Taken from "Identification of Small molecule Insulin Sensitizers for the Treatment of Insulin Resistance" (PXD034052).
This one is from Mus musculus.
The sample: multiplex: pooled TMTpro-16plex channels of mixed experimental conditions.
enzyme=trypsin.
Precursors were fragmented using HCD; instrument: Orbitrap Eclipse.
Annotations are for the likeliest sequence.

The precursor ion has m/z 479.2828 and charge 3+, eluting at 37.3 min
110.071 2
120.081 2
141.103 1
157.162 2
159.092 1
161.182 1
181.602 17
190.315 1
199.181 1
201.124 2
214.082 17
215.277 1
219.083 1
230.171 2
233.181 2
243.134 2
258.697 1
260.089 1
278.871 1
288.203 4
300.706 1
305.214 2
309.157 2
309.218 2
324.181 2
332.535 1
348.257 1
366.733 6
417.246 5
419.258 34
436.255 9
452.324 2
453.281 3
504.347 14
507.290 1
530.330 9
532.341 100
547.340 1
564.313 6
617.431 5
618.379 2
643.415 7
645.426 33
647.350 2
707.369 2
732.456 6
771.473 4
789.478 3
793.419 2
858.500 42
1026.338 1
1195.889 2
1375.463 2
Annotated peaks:
y2 +LR: 288.20
y3 +E: 417.25
y4 +L: 530.33
y5 +L: 643.42
y6 +Q: 771.47
b1 +[TMTpro]-M: 436.26
b2 +Q: 564.31
b4 +TQ: 793.42
b3-18: 647.35
cleaved tag: 305.21
Call: [TMTpro]-MQTQLLELR (good, 90%)
Modifications: a TMTpro tag on the N-terminus; Molecular formula: C56[13C]7H111N15[15N]2O18S; Calculated monoisotopic mass: 1434.8189 Da; Explained intensity: 13%; Protein: GRIP1-associated protein 1 (Gripap1, Q8VD04); Protein positions: 13-21; Precursor neutral mass: 1434.827 Da